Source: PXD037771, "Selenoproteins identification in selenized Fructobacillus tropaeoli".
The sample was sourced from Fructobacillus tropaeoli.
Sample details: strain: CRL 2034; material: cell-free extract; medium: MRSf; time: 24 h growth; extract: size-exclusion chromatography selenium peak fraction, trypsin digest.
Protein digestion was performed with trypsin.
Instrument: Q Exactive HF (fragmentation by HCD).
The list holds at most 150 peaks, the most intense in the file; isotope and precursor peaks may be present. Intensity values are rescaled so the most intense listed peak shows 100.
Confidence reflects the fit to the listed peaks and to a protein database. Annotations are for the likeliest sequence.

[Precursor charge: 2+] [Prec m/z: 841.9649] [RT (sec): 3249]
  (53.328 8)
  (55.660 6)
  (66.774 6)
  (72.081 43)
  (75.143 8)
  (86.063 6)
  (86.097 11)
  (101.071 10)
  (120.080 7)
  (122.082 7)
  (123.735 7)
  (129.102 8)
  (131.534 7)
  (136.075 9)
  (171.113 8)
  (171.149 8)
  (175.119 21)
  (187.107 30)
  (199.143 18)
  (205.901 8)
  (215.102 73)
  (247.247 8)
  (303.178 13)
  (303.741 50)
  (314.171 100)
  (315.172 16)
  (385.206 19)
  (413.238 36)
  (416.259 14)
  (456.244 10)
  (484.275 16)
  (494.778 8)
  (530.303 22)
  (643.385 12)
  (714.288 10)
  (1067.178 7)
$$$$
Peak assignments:
314.171: b3
215.102: b2
72.081: immonium V
413.238: b4
187.107: a2
530.303: y4
175.119: y1
199.143: internal-VV
315.172: b3 iso1
484.275: b5
416.259: y3
303.178: y2
643.385: y5
86.097: immonium L/I
101.071: immonium Q
171.113: internal-VA
171.149: internal-VV-CO
Rank 1: DVVVAAQNSGVLNIQR
How sure: 0.99
Modified residues: none | Formula: C71H123N23O24 | Precursor mass error: +2.4 ppm | Matched intensity: 70% | Backbone bonds with an ion: 9 of 15 | From protein: Exopolysaccharide export protein/domain GumC/Wzc1 (GumC) (R53137_KAKDMLNK_00104, A0ABN9YNG7) | Location: 656-671 | Neutral mass: 1681.915 Da | Order not shown by the fragments: D1-V2, A6-V11